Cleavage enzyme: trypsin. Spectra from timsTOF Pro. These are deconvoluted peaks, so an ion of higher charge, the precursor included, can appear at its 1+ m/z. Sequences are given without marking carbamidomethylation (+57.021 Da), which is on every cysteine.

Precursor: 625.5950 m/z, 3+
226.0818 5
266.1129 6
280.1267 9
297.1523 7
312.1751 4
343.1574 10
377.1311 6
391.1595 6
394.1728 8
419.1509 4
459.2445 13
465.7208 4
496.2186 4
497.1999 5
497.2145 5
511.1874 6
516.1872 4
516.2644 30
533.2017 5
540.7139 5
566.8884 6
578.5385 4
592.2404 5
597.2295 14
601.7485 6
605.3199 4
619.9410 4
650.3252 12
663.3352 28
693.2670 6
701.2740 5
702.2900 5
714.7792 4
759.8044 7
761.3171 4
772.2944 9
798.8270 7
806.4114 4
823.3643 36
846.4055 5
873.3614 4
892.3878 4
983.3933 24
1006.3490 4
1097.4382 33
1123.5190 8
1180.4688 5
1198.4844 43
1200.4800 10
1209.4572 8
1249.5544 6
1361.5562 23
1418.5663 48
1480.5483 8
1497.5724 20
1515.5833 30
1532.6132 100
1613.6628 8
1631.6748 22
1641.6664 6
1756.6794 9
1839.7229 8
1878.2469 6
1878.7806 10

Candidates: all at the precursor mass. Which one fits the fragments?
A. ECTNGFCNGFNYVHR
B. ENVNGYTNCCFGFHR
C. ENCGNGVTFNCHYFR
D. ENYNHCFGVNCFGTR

B fits best.

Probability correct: 0.99
Peaks accounted for: b2-H2O at 226.0818, y2 at 312.1751, b3 at 343.1574, y3 at 459.2445, b5-H2O at 496.2186, b5-NH3 at 497.1999, y4 at 516.2644, y8-NH3^2+ at 540.7139, y5 at 663.3352, y11-NH3^2+ at 701.2740, b7-NH3 at 761.3171, y6 at 823.3643, y14^2+ at 873.3614, b8 at 892.3878, y7 at 983.3933, y8 at 1097.4382, y9-H2O at 1180.4688, y9 at 1198.4844, y10 at 1361.5562, y11 at 1418.5663, y12-NH3 at 1515.5833, y12 at 1532.6132, y13-H2O at 1613.6628, y13 at 1631.6748